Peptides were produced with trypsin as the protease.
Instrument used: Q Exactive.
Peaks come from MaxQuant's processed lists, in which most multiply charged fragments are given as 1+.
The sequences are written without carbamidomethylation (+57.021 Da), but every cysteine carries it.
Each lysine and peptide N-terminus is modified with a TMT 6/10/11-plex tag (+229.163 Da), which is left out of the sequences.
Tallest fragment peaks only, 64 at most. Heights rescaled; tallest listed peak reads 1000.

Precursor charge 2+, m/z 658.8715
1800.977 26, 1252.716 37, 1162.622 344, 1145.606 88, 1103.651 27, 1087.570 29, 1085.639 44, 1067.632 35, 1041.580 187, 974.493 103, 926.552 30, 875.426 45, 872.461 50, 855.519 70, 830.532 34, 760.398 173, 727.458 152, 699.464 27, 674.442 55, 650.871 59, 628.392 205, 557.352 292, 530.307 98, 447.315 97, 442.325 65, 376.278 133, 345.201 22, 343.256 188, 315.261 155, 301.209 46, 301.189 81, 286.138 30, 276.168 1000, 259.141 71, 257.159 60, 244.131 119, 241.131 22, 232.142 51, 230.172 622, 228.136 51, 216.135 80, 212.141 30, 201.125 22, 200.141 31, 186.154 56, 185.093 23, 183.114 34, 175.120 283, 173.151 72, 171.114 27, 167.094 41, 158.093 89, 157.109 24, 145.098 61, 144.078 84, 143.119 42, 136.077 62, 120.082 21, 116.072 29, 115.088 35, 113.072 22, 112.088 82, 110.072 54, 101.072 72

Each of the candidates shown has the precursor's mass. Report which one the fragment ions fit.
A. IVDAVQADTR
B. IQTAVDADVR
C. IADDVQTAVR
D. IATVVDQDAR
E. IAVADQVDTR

The peptide is IVDAVQADTR (A).

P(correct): 99%
Assignments:
101.072	imm(Q)
112.088	imm(R-NH3)
143.119	int AV-CO
157.109	y1-H2O
158.093	y1-NH3
171.114	int AV
175.120	y1
200.141	int VQ-CO
228.136	int VQ
230.172	whole tag
259.141	y2-NH3
276.168	y2
315.261	a1
343.256	b1
442.325	b2
557.352	b3
628.392	b4
699.464	a5
727.458	b5
760.398	y7
855.519	b6
875.426	y8
926.552	b7
974.493	y9
1041.580	b8